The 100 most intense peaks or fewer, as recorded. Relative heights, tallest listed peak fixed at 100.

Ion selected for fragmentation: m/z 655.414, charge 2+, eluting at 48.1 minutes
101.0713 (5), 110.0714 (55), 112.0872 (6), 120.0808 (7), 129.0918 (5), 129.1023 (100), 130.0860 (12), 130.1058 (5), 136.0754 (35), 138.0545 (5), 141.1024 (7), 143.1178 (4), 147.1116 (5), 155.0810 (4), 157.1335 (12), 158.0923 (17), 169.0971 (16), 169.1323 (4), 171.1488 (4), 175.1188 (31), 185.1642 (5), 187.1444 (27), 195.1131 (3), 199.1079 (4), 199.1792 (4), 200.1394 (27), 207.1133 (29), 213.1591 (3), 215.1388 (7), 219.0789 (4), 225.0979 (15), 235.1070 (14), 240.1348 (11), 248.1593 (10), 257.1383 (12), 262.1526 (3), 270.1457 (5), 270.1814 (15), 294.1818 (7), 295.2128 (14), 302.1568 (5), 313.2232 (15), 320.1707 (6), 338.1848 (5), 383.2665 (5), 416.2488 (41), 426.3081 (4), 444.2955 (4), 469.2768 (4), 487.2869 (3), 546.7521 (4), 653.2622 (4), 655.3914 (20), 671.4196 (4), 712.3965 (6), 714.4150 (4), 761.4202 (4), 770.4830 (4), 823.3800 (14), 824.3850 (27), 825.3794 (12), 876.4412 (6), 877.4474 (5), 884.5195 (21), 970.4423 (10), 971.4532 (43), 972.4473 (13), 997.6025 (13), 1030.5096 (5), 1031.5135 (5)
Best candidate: AKIIGLLNAPATK
Confidence: 50%
Not ruled out: AKLIGLLNAPATK (50%)
Assignments (best match): y1 = 147.1116, y2 = 248.1593, y4 = 416.2488, y5 = 487.2869, y7 = 714.4150, y9 = 884.5195, y10 = 997.6025, b2 = 200.1394, b3 = 313.2232, b4 = 426.3081, y1-18 = 129.1023, y1-17 = 130.0860, y5-18 = 469.2768, b3-18 = 295.2128, internal APA = 240.1348, internal PAT = 270.1457, y1-18 iso1 = 130.1058

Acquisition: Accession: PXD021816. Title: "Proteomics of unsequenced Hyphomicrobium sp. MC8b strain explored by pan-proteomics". The sample was prepared from Hyphomicrobium sp. MC8b. Differential label-free shotgun proteomics of the unsequenced dichloromethane-degrading bacterium Hyphomicrobium sp. MC8b grown with dichloromethane or methanol as sole carbon source (five biological replicates each in the study), searched against a pan-proteome database of 13 Hyphomicrobium genomes. The aim was to identify proteins needed for dichloromethane degradation, notably the DcmA dehalogenase. Cell pellets lysed in LDS buffer with bead beating; short SDS-PAGE, single gel band in-gel trypsin digestion; nanoLC C18 90-min gradient on Q Exactive HF, Top20 data-dependent HCD, label-free quantification. Sample details: strain: MC8b; material: cells; medium: mineral minimal medium; time: exponential phase; genome: PRJEB40967. The sample was digested using trypsin. The instrument in this experiment was Q Exactive HF.